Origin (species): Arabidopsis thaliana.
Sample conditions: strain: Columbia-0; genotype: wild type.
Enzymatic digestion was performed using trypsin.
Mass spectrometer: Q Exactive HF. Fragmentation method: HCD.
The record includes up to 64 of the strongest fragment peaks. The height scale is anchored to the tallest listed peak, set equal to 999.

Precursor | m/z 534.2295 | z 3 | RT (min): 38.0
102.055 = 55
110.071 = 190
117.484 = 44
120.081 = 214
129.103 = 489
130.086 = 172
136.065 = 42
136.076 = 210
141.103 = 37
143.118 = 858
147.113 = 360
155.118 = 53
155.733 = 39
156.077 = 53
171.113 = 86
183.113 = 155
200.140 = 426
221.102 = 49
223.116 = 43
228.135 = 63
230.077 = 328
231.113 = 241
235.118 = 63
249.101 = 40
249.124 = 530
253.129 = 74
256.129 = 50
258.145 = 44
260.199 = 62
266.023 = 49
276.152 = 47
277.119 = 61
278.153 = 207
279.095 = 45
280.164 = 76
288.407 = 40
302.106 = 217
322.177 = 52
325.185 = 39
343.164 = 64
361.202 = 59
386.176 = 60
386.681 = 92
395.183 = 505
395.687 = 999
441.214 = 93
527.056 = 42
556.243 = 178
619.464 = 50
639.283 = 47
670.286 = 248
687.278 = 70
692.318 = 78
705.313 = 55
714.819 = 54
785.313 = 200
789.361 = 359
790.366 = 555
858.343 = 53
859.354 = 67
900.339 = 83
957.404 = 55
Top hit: NLKEESDDNDYMK (0.99)
Elemental formula: C65H101N17O28S
Calculated monoisotopic mass: 1599.6723 Da
Precursor mass error: -3.5 ppm
Bond coverage: 8 of 12
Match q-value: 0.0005
Fragment ions:
102.055 = 55 imm(E)
110.071 = 190 ?
117.484 = 44 ?
120.081 = 214 ?
129.103 = 489 y1-H2O
130.086 = 172 y1-NH3
136.065 = 42 ?
136.076 = 210 imm(Y)
141.103 = 37 ?
143.118 = 858 ?
147.113 = 360 y1
155.118 = 53 ?
155.733 = 39 ?
156.077 = 53 ?
171.113 = 86 ?
183.113 = 155 ?
200.140 = 426 a2
221.102 = 49 ?
223.116 = 43 ?
228.135 = 63 b2
230.077 = 328 ?
231.113 = 241 ?
235.118 = 63 ?
249.101 = 40 ?
249.124 = 530 ?
253.129 = 74 ?
256.129 = 50 ?
258.145 = 44 ?
260.199 = 62 ?
266.023 = 49 ?
276.152 = 47 ?
277.119 = 61 ?
278.153 = 207 y2
279.095 = 45 ?
280.164 = 76 ?
288.407 = 40 ?
302.106 = 217 ?
322.177 = 52 ?
325.185 = 39 ?
343.164 = 64 ?
361.202 = 59 ?
386.176 = 60 ?
386.681 = 92 ?
395.183 = 505 ?
395.687 = 999 ?
441.214 = 93 y3
527.056 = 42 ?
556.243 = 178 y4
619.464 = 50 ?
639.283 = 47 ?
670.286 = 248 y5
687.278 = 70 y11++
692.318 = 78 ?
705.313 = 55 ?
714.819 = 54 ?
785.313 = 200 y6
789.361 = 359 ?
790.366 = 555 ?
858.343 = 53 ?
859.354 = 67 ?
900.339 = 83 y7
957.404 = 55 ?